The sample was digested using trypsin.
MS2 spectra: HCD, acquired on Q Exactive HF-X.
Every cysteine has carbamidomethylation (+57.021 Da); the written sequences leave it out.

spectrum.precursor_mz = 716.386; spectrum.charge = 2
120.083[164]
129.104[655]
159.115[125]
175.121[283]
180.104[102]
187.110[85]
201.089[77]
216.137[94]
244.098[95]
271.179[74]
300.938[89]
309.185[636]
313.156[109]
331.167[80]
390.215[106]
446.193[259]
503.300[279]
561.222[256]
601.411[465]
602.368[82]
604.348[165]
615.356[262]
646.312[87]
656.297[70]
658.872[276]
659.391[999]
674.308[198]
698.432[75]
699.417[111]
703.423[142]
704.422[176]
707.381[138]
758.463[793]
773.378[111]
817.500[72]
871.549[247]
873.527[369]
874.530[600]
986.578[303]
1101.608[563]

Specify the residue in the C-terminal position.
Arginine, symbol R.

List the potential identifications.
DSKDDIVGVLNTR
Conf.: 0.99
Other possibilities: none found

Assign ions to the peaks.
659.391 [y6] | 758.463 [y7] | 1101.608 [y10] | 986.578 [y9] | 175.121 [y1] | 503.300 [y4] | 658.872 [y12++] | 615.356 [y11++] | 446.193 [b4] | 561.222 [b5] | 871.549 [y8] | 674.308 [b6] | 707.381 [p-H2O++] | 773.378 [b7] | 313.156 [b3-H2O] | 390.215 [y3] | 216.137 [int(SK)] | 646.312 [a6] | 602.368 [y5] | 331.167 [b3] | 656.297 [b6-H2O]

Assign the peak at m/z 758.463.
At m/z 758.463 the ion is y7, which denotes the last 7 residues (VGVLNTR), charge 1+.

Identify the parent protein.
Hemolysin family protein (MX635_02375, A0AAW8R6I1, Carnobacterium divergens), residues 256 to 268 (other genes whose proteins hold it: 1).

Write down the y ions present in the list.
y1, y3, y4, y5, y6, y7, y8, y9, y10, y11 and y12.

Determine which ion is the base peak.
The peak at m/z 659.391 is y6: the last 6 residues (GVLNTR), charge 1+.